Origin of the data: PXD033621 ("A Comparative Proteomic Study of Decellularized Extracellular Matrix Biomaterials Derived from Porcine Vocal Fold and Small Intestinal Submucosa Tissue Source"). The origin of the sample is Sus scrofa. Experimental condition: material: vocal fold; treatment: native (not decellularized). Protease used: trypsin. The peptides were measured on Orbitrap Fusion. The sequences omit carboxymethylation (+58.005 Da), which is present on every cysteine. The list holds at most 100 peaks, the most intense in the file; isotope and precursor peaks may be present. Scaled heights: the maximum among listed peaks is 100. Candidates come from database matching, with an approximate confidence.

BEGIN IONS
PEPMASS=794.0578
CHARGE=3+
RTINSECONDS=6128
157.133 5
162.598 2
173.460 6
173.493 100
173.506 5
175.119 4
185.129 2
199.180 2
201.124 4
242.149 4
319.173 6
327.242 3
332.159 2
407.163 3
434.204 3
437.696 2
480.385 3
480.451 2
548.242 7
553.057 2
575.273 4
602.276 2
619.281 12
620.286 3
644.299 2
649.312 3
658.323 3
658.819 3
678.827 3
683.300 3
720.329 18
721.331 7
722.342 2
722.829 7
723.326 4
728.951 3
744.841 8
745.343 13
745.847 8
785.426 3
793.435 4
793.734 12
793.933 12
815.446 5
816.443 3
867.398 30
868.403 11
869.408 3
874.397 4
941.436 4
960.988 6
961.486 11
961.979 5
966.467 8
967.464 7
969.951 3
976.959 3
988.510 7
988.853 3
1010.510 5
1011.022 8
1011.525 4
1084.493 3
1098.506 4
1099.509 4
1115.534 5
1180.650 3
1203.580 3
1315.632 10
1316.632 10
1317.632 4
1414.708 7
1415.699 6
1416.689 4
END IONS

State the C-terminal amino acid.
That is arginine (R).

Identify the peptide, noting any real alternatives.
ALGISPFHEYAEVVFTANDSGR - firm

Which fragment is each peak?
175.119: y1+ +R; 319.173: y3+ +SG; 434.204: y4+ +D; 548.242: y5+ +N; 619.281: y6+ +A; 720.329: y7+ +T; 867.398: y8+ +F; 966.467: y9+ +V; 969.951: y17++; 1098.506: y20++ +GIS; 185.129: b2+ +AL; 242.149: b3+ +G; 1315.632: b12+; 658.323: b12++; 1414.708: b13+ +V; 649.312: b12-H2O++; 157.133: a2+; 332.159: internal SPF; 620.286: y6+ isotope; 658.819: b12++ isotope; 721.331: y7+ isotope; 868.403: y8+ isotope; 869.408: y8+ 2nd isotope; 967.464: y9+ isotope; 1316.632: b12+ isotope; 1317.632: b12+ 2nd isotope